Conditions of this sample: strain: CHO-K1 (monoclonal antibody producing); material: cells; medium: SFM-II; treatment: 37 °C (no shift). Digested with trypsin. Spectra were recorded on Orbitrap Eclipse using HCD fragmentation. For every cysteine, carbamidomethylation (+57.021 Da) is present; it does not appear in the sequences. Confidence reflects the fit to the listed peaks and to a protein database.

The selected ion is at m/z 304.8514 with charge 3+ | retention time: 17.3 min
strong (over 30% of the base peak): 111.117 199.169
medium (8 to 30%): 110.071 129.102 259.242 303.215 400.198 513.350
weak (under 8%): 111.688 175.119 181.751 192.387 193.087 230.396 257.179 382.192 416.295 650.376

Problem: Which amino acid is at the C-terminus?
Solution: R = arginine.

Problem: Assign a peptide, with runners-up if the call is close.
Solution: HYVPIKR, confident

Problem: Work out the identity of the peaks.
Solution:
  175.119 y1
  303.215 y2
  416.295 y3
  513.350 y4
  257.179 y4^2
  400.198 b3
  382.192 b3-18
  110.071 imm H

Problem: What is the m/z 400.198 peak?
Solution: Ion: b3. m/z: 400.198. Corresponds to the first 3 residues (HYV), charge 1+.

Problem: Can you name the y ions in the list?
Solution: y1, y2, y3 and y4.

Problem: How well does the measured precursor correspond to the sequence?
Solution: Theory gives m/z 304.8520; the error is then -1.9 ppm.

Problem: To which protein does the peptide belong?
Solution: KDEL motif-containing protein 2 (Poglut3, A0A061I344), residues 412 to 418; number of other genes with the same peptide: 1.